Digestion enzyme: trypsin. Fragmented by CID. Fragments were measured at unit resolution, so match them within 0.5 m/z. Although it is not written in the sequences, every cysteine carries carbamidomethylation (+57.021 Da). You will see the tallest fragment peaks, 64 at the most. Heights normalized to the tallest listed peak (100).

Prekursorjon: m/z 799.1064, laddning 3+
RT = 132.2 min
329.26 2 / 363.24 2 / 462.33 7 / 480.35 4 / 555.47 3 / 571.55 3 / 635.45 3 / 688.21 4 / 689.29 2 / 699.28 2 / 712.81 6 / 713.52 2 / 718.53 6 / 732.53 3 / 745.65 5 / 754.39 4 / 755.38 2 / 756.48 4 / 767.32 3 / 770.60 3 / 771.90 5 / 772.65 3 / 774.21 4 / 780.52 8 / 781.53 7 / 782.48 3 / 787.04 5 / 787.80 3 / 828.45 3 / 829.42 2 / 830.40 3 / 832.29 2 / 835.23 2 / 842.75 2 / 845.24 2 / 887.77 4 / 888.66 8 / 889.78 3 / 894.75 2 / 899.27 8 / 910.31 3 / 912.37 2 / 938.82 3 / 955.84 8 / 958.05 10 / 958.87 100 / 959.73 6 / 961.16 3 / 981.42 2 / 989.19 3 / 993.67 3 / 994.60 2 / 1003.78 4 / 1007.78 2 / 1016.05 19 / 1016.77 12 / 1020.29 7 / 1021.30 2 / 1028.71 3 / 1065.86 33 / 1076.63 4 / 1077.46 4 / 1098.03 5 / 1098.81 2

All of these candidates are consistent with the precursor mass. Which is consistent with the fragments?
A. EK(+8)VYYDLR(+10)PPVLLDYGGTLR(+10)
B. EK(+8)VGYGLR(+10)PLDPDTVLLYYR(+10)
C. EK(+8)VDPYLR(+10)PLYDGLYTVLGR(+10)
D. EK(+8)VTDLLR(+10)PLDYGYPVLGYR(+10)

Answer: C (EK(+8)VDPYLR(+10)PLYDGLYTVLGR(+10)). Matched b and y ions per candidate: 2 for A, 6 for B, 16 for C and 4 for D.

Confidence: 0.99
Fragment matches:
mz,ion
958.87,y(16)(2+)
1065.86,y(18)(2+)
1016.05,y(17)(2+)
888.66,y(8)
718.53,y(6)
480.35,b(4)
555.47,y(5)
889.78,y(8) isotope